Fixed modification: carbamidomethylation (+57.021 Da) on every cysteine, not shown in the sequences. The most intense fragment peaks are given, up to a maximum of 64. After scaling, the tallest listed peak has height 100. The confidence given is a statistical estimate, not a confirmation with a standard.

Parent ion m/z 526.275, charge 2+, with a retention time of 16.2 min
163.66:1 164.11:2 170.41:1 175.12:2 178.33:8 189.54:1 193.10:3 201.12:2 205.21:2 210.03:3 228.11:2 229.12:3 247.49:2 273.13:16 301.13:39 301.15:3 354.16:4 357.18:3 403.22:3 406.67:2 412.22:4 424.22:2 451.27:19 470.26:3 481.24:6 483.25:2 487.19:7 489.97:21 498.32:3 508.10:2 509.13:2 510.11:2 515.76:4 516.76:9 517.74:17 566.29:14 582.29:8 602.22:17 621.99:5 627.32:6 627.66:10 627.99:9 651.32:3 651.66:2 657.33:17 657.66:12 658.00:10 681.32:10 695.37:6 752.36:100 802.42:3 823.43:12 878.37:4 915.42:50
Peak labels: 201.12 (a2), 229.12 (b2), 357.18 (b3), 403.22 (y8-H2O++), 412.22 (y8++), 424.22 (y4), 470.26 (b4), 481.24 (y5), 582.29 (y6), 695.37 (y7), 823.43 (y8)
Peptide: VEQLTGGYGK
P(correct): 90%
Close rivals: n/a
Modifications: none | Elemental formula: C46H74N12O16 | Neutral mass: 1050.535 Da | Order not shown by the fragments: V1-E2, G7-K10

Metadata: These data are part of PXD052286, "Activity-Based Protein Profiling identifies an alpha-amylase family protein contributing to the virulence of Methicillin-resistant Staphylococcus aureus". Material from Staphylococcus aureus was analysed. Sample details: strain: USA300 JE2; material: cells; medium: tryptic soy agar with 100 mM MgCl2; time: 24 h growth; extract: streptavidin enrichment of probe-labelled proteins. The protease used was trypsin. Run on LTQ Orbitrap, fragmented with CID.